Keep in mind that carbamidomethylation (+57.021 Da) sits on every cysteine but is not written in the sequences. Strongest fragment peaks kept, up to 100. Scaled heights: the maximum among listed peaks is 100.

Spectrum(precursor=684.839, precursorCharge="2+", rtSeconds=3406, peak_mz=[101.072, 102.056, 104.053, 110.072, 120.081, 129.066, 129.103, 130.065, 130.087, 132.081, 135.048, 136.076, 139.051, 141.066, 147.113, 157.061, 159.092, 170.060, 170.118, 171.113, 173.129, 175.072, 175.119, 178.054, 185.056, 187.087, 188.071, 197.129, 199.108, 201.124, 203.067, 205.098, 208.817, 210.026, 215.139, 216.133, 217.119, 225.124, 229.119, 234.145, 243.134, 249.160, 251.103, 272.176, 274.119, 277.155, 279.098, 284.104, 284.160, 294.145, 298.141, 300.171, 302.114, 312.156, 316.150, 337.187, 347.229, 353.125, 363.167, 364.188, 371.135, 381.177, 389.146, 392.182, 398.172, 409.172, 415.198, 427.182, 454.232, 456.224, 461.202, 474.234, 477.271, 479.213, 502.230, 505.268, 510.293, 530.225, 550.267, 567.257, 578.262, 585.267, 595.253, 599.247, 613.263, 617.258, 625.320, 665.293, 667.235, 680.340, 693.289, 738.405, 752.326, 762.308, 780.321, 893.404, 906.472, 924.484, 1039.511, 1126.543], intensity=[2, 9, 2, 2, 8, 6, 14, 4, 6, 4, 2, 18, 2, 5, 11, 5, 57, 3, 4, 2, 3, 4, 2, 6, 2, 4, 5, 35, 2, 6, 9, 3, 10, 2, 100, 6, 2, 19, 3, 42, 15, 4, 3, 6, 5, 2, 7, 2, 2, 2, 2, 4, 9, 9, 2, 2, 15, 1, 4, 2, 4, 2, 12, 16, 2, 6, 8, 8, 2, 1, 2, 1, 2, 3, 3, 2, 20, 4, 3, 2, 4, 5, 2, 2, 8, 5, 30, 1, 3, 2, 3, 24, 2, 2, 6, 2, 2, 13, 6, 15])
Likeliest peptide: ELSDWIDYISK
Conf.: high
Also possible: none
Molecular formula: C63H93N13O21; Monoisotopic mass: 1367.6609 Da; Intensity explained: 75%; Bonds covered: 9 of 10; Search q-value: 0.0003; Precursor neutral mass: 1367.663 Da; Residues the ladder does not order: E1-L2
Fragment annotation:
m/z 147.113: y1
m/z 234.145: y2
m/z 347.229: y3
m/z 510.293: y4
m/z 625.320: y5
m/z 738.405: y6
m/z 924.484: y7
m/z 1039.511: y8
m/z 1126.543: y9
m/z 243.134: b2
m/z 129.103: y1-H2O
m/z 130.087: y1-NH3
m/z 216.133: y2-H2O
m/z 217.119: y2-NH3
m/z 906.472: y7-H2O
m/z 454.232: y7-NH3 2+
m/z 225.124: b2-H2O
m/z 312.156: b3-H2O
m/z 427.182: b4-H2O
m/z 613.263: b5-H2O
m/z 102.056: a1
m/z 215.139: a2
m/z 173.129: int LS-CO
m/z 175.072: int SD-CO
m/z 185.056: int SD-H2O
m/z 201.124: int LS
m/z 203.067: int SD
m/z 229.119: int ID
m/z 249.160: int YI-CO
m/z 251.103: int DY-CO
m/z 272.176: int WI-CO
m/z 274.119: int DW-CO
m/z 277.155: int YI
m/z 279.098: int DY
m/z 298.141: int LSD-H2O
m/z 300.171: int WI
m/z 302.114: int DW
m/z 316.150: int LSD
m/z 364.188: int YIS
m/z 371.135: int SDW-H2O
m/z 389.146: int SDW
m/z 392.182: int IDY
m/z 415.198: int DWI
m/z 479.213: int DYIS
m/z 502.230: int LSDW
m/z 505.268: int IDYI
m/z 530.225: int DWID
m/z 578.262: int WIDY
m/z 136.076: imm(Y)
m/z 159.092: imm(W)

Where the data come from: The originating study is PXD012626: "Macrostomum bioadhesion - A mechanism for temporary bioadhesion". The origin of the sample is Macrostomum lignano. Experimental condition: strain: DV1; material: tail tissue; extract: deglycosylated. Proteolysis was carried out with trypsin. Which instrument and fragmentation? Q Exactive and HCD.